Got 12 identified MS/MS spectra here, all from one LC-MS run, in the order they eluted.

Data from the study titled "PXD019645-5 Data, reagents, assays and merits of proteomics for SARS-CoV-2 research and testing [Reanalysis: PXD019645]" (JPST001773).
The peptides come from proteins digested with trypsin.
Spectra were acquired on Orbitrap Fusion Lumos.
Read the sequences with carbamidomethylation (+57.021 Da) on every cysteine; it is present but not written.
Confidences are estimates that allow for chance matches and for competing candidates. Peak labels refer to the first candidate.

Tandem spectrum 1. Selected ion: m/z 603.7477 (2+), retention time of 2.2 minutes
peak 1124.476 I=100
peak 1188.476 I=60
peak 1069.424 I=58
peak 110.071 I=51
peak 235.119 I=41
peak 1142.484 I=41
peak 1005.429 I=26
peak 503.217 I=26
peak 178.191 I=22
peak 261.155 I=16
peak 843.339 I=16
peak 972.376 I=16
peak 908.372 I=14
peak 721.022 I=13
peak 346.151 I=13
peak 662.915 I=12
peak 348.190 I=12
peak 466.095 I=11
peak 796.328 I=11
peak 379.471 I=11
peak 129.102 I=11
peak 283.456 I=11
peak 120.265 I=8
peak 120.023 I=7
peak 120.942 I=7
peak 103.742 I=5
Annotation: 261.155: y3+, 348.190: y4+, 843.339: y8+, 972.376: y9+, 1069.424: y10+, 235.119: b2+, 129.102: y1-H2O+, 908.372: y9-CH4SO+, 1005.429: y10-CH4SO+, 346.151: b3-H2O+, 110.071: H immonium
Candidate: HPECSTM(ox)SGGK, probability 0.99
Monoisotopic mass: 1205.4805 Da; Stretches of unproven order: C4-M7, G9-K11

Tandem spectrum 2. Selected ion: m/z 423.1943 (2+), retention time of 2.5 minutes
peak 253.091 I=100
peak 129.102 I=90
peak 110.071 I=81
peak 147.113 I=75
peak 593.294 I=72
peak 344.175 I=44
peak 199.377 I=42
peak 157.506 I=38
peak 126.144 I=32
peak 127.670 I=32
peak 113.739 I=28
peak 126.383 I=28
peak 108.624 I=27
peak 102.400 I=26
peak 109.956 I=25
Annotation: 147.113: y1+, 593.294: y5+, 253.091: b2+, 129.102: y1-H2O+, 110.071: H immonium
Candidate: DHADM(ox)LK, probability 0.90
Monoisotopic mass: 844.3749 Da; Stretches of unproven order: D1-H2, A3-L6

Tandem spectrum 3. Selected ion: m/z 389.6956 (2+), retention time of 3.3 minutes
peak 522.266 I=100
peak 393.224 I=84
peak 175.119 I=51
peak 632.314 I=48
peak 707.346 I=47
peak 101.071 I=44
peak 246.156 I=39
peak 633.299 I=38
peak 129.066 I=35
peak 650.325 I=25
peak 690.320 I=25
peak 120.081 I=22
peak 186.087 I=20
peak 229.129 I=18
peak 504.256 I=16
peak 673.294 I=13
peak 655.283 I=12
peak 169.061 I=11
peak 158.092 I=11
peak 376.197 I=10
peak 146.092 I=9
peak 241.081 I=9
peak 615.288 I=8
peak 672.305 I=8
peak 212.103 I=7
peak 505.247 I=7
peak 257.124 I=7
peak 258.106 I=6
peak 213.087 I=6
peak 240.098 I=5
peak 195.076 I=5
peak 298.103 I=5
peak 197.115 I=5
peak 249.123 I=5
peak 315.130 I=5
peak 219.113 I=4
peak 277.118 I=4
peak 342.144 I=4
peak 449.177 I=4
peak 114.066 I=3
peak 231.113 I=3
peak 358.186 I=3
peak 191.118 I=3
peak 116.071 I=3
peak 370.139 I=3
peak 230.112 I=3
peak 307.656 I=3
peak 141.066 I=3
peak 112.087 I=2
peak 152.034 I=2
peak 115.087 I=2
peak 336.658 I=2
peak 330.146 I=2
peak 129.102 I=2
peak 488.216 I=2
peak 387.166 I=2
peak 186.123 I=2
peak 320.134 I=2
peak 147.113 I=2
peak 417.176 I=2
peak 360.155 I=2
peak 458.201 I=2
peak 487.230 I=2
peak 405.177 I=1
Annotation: 175.119: y1+, 246.156: y2+, 393.224: y3+, 522.266: y4+, 650.325: y5+, 707.346: y6+, 129.066: b2+, 257.124: b3+, 158.092: y1-NH3+, 376.197: y3-NH3+, 504.256: y4-H2O+, 632.314: y5-H2O+, 633.299: y5-NH3+, 690.320: y6-NH3+, 240.098: b3-NH3+, 101.071: a2+, 229.129: a3+, 186.087: int GQ, 191.118: int FA-CO, 219.113: int FA, 230.112: int QE-CO, 249.123: int EF-CO, 258.106: int QE, 277.118: int EF, 315.130: int GQE, 387.166: int QEF-H2O, 405.177: int QEF, 112.087: R-NH3 immonium, 120.081: F immonium
Candidate: AGQEFAR, probability 0.99
Monoisotopic mass: 777.3770 Da; Stretches of unproven order: none

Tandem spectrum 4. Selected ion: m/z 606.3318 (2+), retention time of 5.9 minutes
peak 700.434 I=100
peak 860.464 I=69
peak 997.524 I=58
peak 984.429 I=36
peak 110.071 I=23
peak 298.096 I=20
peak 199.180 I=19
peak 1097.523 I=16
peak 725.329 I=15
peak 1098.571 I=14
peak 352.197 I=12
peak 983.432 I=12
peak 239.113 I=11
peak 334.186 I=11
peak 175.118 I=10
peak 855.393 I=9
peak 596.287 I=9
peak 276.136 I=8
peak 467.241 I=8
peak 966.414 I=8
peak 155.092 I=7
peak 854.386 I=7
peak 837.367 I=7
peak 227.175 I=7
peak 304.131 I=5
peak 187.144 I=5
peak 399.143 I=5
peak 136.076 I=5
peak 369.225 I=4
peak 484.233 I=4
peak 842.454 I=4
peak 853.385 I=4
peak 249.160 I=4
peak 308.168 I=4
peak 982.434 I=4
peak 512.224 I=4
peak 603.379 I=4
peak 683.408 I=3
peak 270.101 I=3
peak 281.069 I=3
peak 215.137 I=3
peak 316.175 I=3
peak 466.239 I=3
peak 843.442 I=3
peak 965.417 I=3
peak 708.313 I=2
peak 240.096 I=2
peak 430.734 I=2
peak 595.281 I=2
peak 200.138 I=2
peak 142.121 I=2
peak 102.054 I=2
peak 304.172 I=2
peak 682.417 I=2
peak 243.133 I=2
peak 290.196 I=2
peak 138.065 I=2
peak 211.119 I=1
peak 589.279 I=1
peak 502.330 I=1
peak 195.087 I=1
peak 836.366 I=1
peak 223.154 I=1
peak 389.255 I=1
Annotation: 175.118: y1+, 389.255: y3+, 502.330: y4+, 603.379: y5+, 700.434: y6+, 860.464: y7+, 430.734: y7++, 997.524: y8+, 1098.571: y9+, 215.137: b2+, 352.197: b3+, 512.224: b4+, 682.417: y6-H2O+, 683.408: y6-NH3+, 842.454: y7-H2O+, 843.442: y7-NH3+, 334.186: b3-H2O+, 187.144: a2+, 484.233: a4+, 199.180: int LL-CO, 211.119: int TH-CO, 227.175: int LL, 239.113: int TH, 270.101: int HC-CO, 298.096: int HC, 399.143: int THC, 110.071: H immonium
Candidate: ITHCPTLLTR, probability 0.99
Monoisotopic mass: 1210.6492 Da; Stretches of unproven order: L8-T9

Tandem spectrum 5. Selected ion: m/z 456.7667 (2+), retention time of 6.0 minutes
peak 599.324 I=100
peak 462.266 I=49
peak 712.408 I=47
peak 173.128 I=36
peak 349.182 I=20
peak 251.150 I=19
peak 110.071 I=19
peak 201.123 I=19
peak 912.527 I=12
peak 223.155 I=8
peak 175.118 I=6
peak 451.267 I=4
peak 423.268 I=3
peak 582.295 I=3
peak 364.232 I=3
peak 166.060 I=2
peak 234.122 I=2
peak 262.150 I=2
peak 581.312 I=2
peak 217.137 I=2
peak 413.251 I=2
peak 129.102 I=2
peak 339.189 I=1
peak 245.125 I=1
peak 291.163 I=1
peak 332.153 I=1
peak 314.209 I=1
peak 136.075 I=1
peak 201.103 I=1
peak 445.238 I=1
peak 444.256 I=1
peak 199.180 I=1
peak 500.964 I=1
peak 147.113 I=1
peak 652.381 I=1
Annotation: 175.118: y1+, 262.150: y2+, 349.182: y3+, 462.266: y4+, 599.324: y5+, 712.408: y6+, 413.251: y7++, 201.123: b2+, 314.209: b3+, 451.267: b4+, 245.125: y2-NH3+, 332.153: y3-NH3+, 444.256: y4-H2O+, 445.238: y4-NH3+, 581.312: y5-H2O+, 582.295: y5-NH3+, 291.163: y5-H2O++, 173.128: a2+, 423.268: a4+, 912.527: prec+, 223.155: int LH-CO, 251.150: int LH, 364.232: int LLH, 110.071: H immonium
Candidate: SLLHLSSR, probability 0.99
Monoisotopic mass: 911.5189 Da; Stretches of unproven order: none

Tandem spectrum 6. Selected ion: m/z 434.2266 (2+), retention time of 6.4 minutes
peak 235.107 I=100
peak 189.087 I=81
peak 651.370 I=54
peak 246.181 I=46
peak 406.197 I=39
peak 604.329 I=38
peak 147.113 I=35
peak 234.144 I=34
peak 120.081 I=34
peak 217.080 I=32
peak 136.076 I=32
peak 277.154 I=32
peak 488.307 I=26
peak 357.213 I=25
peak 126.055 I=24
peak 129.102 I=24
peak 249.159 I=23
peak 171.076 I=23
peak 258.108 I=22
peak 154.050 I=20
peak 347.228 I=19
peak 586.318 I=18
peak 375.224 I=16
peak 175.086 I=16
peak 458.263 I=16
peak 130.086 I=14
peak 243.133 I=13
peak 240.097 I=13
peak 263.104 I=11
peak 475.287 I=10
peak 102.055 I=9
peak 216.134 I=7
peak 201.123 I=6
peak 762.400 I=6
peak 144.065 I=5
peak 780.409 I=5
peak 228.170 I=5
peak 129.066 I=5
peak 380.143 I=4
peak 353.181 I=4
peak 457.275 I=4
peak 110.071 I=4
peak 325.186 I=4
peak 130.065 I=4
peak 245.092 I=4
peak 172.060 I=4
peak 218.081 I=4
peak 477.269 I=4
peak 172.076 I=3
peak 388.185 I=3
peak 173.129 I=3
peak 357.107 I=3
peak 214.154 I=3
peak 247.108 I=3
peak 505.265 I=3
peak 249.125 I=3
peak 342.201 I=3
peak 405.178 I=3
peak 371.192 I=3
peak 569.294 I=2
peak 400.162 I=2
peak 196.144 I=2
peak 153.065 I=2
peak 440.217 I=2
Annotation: 147.113: y1+, 246.181: y2+, 375.224: y3+, 488.307: y4+, 651.370: y5+, 780.409: y6+, 217.080: b2+, 380.143: b3+, 129.102: y1-H2O+, 130.086: y1-NH3+, 228.170: y2-H2O+, 357.213: y3-H2O+, 762.400: y6-H2O+, 189.087: a2+, 342.201: int LEV, 388.185: int EYL-H2O, 406.197: int EYL, 505.265: int YLEV, 102.055: E immonium, 136.076: Y immonium, 218.081: b2+ 13C
Candidate: SEYLEVK, probability 0.99
Monoisotopic mass: 866.4385 Da; Stretches of unproven order: none

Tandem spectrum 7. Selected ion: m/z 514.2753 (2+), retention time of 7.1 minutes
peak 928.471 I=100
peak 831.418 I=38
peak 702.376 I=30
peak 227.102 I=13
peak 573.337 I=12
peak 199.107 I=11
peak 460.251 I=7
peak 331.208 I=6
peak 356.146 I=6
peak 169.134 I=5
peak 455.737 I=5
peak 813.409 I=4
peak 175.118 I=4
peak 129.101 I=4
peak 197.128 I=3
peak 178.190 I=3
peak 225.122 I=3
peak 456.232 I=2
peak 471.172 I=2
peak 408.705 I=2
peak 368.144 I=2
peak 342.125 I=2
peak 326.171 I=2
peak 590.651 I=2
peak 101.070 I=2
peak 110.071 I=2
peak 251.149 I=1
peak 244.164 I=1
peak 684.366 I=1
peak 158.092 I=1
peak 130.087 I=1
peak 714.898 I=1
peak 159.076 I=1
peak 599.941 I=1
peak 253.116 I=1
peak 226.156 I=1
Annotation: 175.118: y1+, 331.208: y3+, 460.251: y4+, 573.337: y5+, 702.376: y6+, 831.418: y7+, 928.471: y8+, 197.128: b2+, 326.171: b3+, 158.092: y1-NH3+, 684.366: y6-H2O+, 813.409: y7-H2O+, 455.737: y8-H2O++, 169.134: a2+, 199.107: int PE-CO, 227.102: int PE, 356.146: int PEE
Candidate: VPEELEGVR, probability 0.99
Monoisotopic mass: 1026.5346 Da; Stretches of unproven order: G7-V8

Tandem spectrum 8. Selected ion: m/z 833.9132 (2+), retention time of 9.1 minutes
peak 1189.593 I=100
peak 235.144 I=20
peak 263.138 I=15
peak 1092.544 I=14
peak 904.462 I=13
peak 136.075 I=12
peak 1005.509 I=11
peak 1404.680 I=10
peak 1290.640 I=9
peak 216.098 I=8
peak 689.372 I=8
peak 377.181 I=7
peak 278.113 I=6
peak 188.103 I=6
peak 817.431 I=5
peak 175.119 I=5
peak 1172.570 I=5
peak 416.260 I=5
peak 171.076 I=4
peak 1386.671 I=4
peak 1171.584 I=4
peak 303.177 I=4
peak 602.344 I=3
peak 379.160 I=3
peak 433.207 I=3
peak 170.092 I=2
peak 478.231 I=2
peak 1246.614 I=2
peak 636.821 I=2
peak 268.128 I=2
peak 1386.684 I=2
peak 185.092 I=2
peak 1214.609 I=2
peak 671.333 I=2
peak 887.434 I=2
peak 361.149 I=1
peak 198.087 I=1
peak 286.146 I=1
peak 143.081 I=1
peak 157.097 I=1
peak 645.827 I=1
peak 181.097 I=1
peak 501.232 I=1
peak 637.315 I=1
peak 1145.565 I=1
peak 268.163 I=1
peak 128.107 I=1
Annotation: 175.119: y1+, 303.177: y2+, 416.260: y3+, 602.344: y4+, 689.372: y5+, 817.431: y6+, 904.462: y7+, 1005.509: y8+, 1092.544: y9+, 1189.593: y10+, 1290.640: y11+, 645.827: y11++, 1404.680: y12+, 263.138: b2+, 377.181: b3+, 478.231: b4+, 887.434: y7-NH3+, 1171.584: y10-H2O+, 1172.570: y10-NH3+, 636.821: y11-H2O++, 637.315: y11-NH3++, 1386.671: y12-H2O+, 235.144: a2+, 157.097: int PS-CO, 185.092: int PS, 188.103: int NT-CO, 198.087: int NT-H2O, 216.098: int NT, 278.113: int YN, 361.149: int YNT-H2O, 379.160: int YNT, 501.232: int PSTSQ, 136.075: Y immonium
Candidate: VYNTPSTSQSWLQR, probability 0.99
Monoisotopic mass: 1665.8111 Da; Stretches of unproven order: V1-Y2

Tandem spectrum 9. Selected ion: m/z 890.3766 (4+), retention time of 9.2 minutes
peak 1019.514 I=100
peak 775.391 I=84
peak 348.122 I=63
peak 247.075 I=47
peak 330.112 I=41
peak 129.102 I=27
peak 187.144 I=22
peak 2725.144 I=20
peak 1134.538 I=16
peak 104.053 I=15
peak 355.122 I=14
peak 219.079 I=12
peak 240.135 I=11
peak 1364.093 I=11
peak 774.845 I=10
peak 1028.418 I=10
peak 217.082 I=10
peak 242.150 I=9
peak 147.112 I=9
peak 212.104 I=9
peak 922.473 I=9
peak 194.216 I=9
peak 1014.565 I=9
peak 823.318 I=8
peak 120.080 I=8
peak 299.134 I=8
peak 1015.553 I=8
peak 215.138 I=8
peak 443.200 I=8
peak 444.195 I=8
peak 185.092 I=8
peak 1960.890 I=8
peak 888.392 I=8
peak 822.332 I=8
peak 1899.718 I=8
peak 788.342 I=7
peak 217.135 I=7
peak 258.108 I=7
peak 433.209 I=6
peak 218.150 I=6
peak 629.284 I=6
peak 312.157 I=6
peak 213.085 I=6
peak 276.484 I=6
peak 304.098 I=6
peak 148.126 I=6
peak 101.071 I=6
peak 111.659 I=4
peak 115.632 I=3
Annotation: 147.112: y1+, 218.150: y2+, 775.391: y8+, 922.473: y9+, 1019.514: y10+, 1134.538: y11+, 247.075: b2+, 348.122: b3+, 129.102: y1-H2O+, 330.112: b3-H2O+, 443.200: b4-H2O+, 1899.718: b17-CH4SO+, 219.079: a2+, 185.092: int PS, 187.144: int TI-CO, 212.104: int PN, 213.085: int DP, 215.138: int TI, 217.082: int DT, 242.150: int IQ, 258.108: int QE, 299.134: int PNS, 101.071: Q immonium, 104.053: M immonium, 120.080: F immonium
Candidate: MDTIQEDPSTDSHM(ox)DEDGFEKDPFPNSSTAAK, probability 0.90
Monoisotopic mass: 3557.4723 Da; Stretches of unproven order: M1-D2, I4-K21, P25-A30

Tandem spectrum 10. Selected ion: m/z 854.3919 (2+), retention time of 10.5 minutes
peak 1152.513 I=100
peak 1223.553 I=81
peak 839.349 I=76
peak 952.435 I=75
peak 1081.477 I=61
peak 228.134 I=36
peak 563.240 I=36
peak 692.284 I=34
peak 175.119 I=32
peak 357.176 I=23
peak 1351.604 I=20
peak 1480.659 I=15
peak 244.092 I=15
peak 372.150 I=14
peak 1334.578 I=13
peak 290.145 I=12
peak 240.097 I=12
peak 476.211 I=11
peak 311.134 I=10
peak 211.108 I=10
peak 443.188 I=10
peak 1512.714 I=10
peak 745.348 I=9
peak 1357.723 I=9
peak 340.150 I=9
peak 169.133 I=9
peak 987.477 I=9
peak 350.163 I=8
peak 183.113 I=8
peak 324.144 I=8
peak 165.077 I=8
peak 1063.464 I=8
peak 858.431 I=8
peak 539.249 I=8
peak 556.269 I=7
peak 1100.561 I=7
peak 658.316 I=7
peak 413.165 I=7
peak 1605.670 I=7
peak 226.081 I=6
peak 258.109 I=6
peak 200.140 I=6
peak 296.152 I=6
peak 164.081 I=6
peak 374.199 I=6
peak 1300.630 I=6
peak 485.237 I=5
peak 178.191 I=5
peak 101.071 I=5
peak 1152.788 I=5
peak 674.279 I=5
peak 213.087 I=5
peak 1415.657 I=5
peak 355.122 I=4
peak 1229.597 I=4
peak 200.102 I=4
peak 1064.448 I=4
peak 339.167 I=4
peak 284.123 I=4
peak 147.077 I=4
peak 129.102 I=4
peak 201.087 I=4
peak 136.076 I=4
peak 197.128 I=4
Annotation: 175.119: y1+, 290.145: y2+, 476.211: y4+, 563.240: y5+, 692.284: y6+, 839.349: y7+, 952.435: y8+, 1081.477: y9+, 1152.513: y10+, 1223.553: y11+, 1351.604: y12+, 1480.659: y13+, 228.134: b2+, 357.176: b3+, 485.237: b4+, 556.269: b5+, 674.279: y6-H2O+, 1063.464: y9-H2O+, 1064.448: y9-NH3+, 1334.578: y12-NH3+, 211.108: b2-NH3+, 339.167: b3-H2O+, 340.150: b3-NH3+, 539.249: b5-NH3+, 200.140: a2+, 200.102: int QA, 201.087: int AE, 226.081: int NE-H2O, 240.097: int EQ-H2O, 244.092: int NE, 258.109: int EQ, 372.150: int NEQ, 443.188: int NEQA, 101.071: Q immonium
Candidate: LNEQAAELFESGEDR, probability 0.99
Monoisotopic mass: 1706.7748 Da; Stretches of unproven order: L1-N2, G12-E13

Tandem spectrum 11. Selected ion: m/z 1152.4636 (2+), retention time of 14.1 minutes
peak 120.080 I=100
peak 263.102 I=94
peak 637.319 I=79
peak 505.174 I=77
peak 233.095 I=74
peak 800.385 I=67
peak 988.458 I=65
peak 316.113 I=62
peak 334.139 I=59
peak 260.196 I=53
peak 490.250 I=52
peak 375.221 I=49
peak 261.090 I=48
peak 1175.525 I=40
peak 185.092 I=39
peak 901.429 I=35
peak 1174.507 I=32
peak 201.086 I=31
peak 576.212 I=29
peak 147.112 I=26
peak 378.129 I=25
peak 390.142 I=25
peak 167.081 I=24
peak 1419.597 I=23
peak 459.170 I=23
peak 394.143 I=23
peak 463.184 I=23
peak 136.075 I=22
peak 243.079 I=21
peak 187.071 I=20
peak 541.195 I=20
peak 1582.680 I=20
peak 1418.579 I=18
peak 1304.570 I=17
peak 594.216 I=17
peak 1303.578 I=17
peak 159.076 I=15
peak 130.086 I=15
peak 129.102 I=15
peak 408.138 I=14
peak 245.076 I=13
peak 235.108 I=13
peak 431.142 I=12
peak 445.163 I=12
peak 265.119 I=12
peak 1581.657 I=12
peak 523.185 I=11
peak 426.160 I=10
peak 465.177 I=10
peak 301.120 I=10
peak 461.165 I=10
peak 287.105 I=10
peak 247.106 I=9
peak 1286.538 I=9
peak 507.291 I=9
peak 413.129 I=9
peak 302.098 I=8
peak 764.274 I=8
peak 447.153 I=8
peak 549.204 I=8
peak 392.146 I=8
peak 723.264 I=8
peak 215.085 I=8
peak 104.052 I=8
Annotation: 147.112: y1+, 260.196: y2+, 375.221: y3+, 490.250: y4+, 637.319: y5+, 800.385: y6+, 901.429: y7+, 988.458: y8+, 1303.578: y11+, 1418.579: y12+, 1581.657: y13+, 261.090: b2+, 523.185: b4+, 594.216: b5+, 723.264: b6+, 129.102: y1-H2O+, 130.086: y1-NH3+, 1286.538: y11-NH3+, 243.079: b2-H2O+, 390.142: b3-H2O+, 505.174: b4-H2O+, 576.212: b5-H2O+, 233.095: a2+, 159.076: int DA-CO, 187.071: int DA, 201.086: int AE, 235.108: int FD-CO, 245.076: int DE, 247.106: int TY-H2O, 263.102: int FD, 265.119: int TY, 302.098: int DEG, 316.113: int DAE, 334.139: int FDA, 378.129: int FDD, 394.143: int MFD, 408.138: int EYD, 431.142: int DEGE, 463.184: int FDAE, 465.177: int MFDA, 541.195: int YFDD, 104.052: M immonium, 120.080: F immonium, 136.075: Y immonium
Candidate: EMFDAEYDEGESTYFDDLK, probability 0.99
Monoisotopic mass: 2302.9100 Da; Stretches of unproven order: E1-M2, F3-D4, E9-E11

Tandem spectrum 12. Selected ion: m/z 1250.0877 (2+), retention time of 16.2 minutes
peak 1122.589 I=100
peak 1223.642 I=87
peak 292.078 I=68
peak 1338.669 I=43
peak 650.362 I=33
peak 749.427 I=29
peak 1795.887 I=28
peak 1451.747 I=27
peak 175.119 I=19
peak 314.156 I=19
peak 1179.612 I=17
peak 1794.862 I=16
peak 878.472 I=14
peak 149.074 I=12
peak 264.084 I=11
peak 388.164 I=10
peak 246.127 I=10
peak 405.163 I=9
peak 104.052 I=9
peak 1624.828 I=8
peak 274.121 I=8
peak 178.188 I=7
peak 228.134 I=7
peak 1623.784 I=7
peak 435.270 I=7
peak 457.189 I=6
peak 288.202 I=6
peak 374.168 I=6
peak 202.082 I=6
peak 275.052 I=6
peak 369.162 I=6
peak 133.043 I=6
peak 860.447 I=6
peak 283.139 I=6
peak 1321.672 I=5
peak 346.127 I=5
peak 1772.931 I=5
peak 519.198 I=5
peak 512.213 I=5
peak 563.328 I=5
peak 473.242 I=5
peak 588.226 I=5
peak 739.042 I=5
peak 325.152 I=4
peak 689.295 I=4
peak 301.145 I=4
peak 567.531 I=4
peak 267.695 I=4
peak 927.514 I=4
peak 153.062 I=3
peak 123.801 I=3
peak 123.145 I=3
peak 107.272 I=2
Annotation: 175.119: y1+, 288.202: y2+, 435.270: y3+, 563.328: y4+, 650.362: y5+, 749.427: y6+, 878.472: y7+, 1122.589: y9+, 1223.642: y10+, 1338.669: y11+, 1451.747: y12+, 1623.784: y14+, 1794.862: y16+, 292.078: b2+, 405.163: b3+, 519.198: b4+, 588.226: b5-H2O+, 264.084: a2+, 202.082: int NS, 228.134: int IN, 246.127: int CI-CO, 274.121: int CI, 374.168: int PFE, 388.164: int CIN, 473.242: int PFEV, 104.052: M immonium, 133.043: C(cam) immonium
Candidate: MCINSVGNGDIDTPFEVSQFLR, probability 0.99
Monoisotopic mass: 2498.1570 Da; Stretches of unproven order: M1-C2, S5-V6, G7-N8, G9-D10, P14-F15